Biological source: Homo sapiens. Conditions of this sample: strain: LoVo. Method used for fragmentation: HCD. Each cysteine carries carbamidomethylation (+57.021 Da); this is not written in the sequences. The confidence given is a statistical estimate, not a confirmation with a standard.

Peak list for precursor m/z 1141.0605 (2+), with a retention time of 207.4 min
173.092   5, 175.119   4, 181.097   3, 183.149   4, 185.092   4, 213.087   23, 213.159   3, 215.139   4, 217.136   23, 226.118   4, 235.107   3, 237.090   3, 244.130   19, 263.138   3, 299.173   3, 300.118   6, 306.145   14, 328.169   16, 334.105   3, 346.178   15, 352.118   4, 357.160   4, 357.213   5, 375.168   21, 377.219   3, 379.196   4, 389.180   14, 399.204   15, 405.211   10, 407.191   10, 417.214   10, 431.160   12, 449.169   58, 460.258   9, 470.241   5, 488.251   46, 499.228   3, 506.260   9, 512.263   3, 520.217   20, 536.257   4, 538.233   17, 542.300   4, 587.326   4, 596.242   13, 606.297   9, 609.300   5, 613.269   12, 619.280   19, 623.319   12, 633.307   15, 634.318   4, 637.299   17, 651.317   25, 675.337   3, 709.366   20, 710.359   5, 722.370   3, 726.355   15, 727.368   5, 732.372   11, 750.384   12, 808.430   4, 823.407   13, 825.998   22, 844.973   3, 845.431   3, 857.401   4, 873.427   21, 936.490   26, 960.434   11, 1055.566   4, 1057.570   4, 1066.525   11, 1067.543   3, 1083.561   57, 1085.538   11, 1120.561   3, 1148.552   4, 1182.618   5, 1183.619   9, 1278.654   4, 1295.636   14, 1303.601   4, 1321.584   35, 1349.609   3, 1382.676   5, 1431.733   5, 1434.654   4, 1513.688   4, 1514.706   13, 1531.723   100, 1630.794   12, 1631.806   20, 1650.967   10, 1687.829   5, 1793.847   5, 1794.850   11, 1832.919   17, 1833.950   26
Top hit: MITAAYVPLPTYHNLFPDSM
Probability: 0.99
Molecular formula: C106H157N23O29S2
Theoretical neutral mass: 2280.0959 Da
Share of listed intensity explained: 60%
Protein match: RNA-binding protein 39 (RBM39, Q14498)
Species: Homo sapiens
Precursor neutral mass: 2280.106 Da
Stretches of unproven order: M1-T3, T11-Y12, H13-L15
Annotated peaks: 173.092 is internal TA; 185.092 is internal PD-CO; 213.087 is internal PD; 215.139 is internal IT; 217.136 is a2; 226.118 is internal TAA-H2O; 235.107 is internal AY; 237.090 is y2; 244.130 is internal TAA; 263.138 is internal YV; 300.118 is internal PDS; 306.145 is internal AAY; 328.169 is b3-H2O; 334.105 is y3-H2O; 346.178 is b3; 352.118 is y3; 357.213 is internal ITAA; 399.204 is b4-H2O; 405.211 is internal AAYV; 407.191 is internal TAAY; 417.214 is b4; 431.160 is y4-H2O; 449.169 is y4; 460.258 is a5; 470.241 is b5-H2O; 488.251 is b5; 499.228 is internal PTYH; 512.263 is internal HNLF; 596.242 is y5; 613.269 is internal PTYHN; 623.319 is a6; 633.307 is b6-H2O; 651.317 is b6; 709.366 is internal PLPTYH; 726.355 is internal PTYHNL; 732.372 is b7-H2O; 750.384 is b7; 960.434 is y8; 1057.570 is b10; 1066.525 is b19++; 1321.584 is y11; 1434.654 is y12; 1513.688 is y13-H2O; 1514.706 is y13-NH3; 1531.723 is y13; 1630.794 is y14; 1631.806 is y14 13C; 1793.847 is y15; 1832.919 is b16